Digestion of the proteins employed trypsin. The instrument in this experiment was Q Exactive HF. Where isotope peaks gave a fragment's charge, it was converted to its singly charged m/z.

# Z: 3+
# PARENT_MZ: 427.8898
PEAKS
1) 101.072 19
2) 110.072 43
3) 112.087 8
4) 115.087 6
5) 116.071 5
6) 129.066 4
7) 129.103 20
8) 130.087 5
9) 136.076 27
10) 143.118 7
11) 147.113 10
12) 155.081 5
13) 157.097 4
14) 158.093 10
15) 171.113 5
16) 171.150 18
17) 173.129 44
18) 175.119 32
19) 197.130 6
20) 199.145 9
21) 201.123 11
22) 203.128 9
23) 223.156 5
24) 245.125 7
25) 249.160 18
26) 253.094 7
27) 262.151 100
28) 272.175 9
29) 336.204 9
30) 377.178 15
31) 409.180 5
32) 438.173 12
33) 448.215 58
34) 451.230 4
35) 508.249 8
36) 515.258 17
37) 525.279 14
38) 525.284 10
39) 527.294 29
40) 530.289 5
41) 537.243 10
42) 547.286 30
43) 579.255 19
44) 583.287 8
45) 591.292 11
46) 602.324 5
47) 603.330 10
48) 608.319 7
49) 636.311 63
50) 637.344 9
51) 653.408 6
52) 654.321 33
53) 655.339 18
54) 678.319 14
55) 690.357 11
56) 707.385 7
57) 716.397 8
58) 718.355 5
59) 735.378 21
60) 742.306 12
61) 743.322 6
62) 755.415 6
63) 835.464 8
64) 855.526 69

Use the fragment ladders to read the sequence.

In neutral form, the 3+ precursor at m/z 427.8898 has a mass of 1280.648 Da.

y series, read from the C-terminus, starting from water plus a proton (19.018):
y1 175.119: +156.101 = R
y2 262.151: +87.032 = S
y3 377.178: +115.027 = D
y4 448.215: +71.037 = A
y5 547.286: +99.071 = V
Step from the last y ion to MH+: 734.37 = unidentified residues

The b series goes from the N-terminus, and its starting value is a proton (1.007):
b2 199.145: +198.138 = maybe V + V
b3 336.204: +137.059 = H
b4 451.230: +115.026 = D
b5 508.249: +57.019 = G
b6 636.311: +128.062 = Q
b7 735.378: +99.067 = V

Sequence with mass gaps: [198.138]HDGQVVADSR.

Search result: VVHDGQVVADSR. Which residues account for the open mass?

198.138: VV, 198.137 by calculation
The peptide's calculated mass is 1280.647 Da.

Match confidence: high
Marked peaks: 101.072 [imm(Q)] | 110.072 [imm(H)] | 112.087 [imm(R-NH3)] | 143.118 [internal VA-CO] | 158.093 [y1-NH3] | 171.113 [internal VA] | 171.150 [a2] | 175.119 [y1] | 199.145 [b2] | 245.125 [y2-NH3] | 253.094 [internal HD] | 262.151 [y2] | 336.204 [b3] | 377.178 [y3] | 438.173 [internal HDGQ] | 448.215 [y4] | 451.230 [b4] | 508.249 [b5] | 547.286 [y5] | 583.287 [y11-NH3 2+] | 608.319 [a6] | 636.311 [b6] | 707.385 [a7] | 718.355 [b7-NH3] | 735.378 [b7]